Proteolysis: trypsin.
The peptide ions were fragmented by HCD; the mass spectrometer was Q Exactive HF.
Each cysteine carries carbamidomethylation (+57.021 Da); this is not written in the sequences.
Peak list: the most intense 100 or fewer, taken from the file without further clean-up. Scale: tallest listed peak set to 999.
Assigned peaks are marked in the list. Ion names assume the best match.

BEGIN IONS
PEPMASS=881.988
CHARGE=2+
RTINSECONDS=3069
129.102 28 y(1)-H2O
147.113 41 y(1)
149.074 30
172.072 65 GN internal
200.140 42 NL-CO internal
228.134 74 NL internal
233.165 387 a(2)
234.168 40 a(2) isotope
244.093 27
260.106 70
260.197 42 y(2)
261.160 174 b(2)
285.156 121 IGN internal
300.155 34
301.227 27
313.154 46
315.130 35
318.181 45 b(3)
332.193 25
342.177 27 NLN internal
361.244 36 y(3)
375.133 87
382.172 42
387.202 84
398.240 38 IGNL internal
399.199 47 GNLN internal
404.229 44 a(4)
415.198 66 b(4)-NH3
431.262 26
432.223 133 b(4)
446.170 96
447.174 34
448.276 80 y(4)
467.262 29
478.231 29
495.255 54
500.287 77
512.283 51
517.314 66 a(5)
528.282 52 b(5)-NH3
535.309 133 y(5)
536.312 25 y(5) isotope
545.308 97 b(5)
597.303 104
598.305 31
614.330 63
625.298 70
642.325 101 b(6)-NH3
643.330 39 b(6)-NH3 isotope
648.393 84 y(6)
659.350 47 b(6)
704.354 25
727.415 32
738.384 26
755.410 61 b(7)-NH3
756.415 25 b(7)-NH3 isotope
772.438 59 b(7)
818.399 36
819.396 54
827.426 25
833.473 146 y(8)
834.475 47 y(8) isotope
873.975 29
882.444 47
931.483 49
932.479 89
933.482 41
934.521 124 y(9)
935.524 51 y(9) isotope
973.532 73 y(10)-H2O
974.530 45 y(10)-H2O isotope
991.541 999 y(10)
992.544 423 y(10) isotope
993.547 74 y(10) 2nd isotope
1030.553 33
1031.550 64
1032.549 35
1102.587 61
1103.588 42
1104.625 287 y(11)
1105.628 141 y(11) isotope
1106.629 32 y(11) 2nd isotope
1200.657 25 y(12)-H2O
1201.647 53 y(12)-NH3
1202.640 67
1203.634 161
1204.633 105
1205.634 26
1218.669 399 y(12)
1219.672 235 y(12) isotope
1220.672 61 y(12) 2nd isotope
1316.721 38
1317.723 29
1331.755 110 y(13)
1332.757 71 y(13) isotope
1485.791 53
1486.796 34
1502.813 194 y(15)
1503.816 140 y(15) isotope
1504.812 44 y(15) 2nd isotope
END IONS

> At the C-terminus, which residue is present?
K = lysine.

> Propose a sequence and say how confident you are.
1. FIGNLNIGTGQLSSTLK, probability 99%
Probably co-isolated: MQDAITAVINSADVQGK, 2+, precursor 880.95. Ions: 260.106 b(2), 332.193 y(3), 375.133 b(3), 431.262 y(4), 446.170 b(4), 704.354 y(7), 818.399 y(8), 931.483 y(9), 1030.553 y(10), 1202.640 y(12)